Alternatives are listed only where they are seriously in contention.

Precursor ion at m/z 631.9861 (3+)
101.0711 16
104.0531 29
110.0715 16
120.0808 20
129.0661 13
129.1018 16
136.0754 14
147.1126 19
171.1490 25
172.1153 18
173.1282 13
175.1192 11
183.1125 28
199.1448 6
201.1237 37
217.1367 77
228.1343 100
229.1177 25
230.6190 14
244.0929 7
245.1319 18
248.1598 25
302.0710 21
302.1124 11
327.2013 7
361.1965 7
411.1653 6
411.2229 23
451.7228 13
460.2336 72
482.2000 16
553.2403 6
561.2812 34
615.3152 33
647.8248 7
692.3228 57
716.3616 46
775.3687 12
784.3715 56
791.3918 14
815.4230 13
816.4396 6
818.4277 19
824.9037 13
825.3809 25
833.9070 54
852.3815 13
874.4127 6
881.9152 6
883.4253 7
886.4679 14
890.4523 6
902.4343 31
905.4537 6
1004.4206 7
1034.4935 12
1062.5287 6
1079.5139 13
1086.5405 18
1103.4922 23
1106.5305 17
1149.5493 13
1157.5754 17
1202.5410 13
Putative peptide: GAVVGTDHAAEAVTGFYTK, probable
Elemental formula: C84H128N22O28 | Calculated mass: 1892.9268 Da | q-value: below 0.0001 | Source protein: NH(3)-dependent NAD(+) synthetase (nadE, A0A3Q8CX52) | Residues: 156-174 | Taxon: Liquorilactobacillus hordei | Neutral mass: 1892.936 Da | Residues the ladder does not order: G1-A2, G5-D7, A10-E11, G15-F16
Identified fragments: a2 101.07, imm(H) 110.07, imm(F) 120.08, b2 129.07, y1-18 129.10, imm(Y) 136.08, y1 147.11, internal VV-28 171.15, internal VT-28 173.13, internal VT-18 183.11, internal VV 199.14, internal VT 201.12, b3 228.13, y2 248.16, b4 327.20, y3 411.22, y5 615.32, y12(2+) 647.82, y6 716.36, y15-18(2+) 775.37, y15(2+) 784.37, y7 815.42, y16-18(2+) 824.90, y16-17(2+) 825.38, y16(2+) 833.91, b18(2+) 874.41, y17(2+) 883.43, y8 886.47, b12 1079.51, y10 1086.54, y11 1157.58
Likely also present: MLNEYHSEVVMTPMGR [z=3] - y1 175.12, b2 245.13, y4 460.23, y5 561.28, y6 692.32, y7 791.39, y8 890.45, y10 1106.53, b10 1202.54

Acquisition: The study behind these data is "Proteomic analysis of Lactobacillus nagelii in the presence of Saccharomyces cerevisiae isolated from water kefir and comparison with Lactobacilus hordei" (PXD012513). Sample conditions: organism: Liquorilactobacillus hordei; strain: TMW 1.1822; material: whole culture cells; treatment: none (single culture); time: 10 hour; medium: water kefir medium. Enzymatic digestion was performed using trypsin. The instrument was Q Exactive HF, and the fragmentation method was HCD.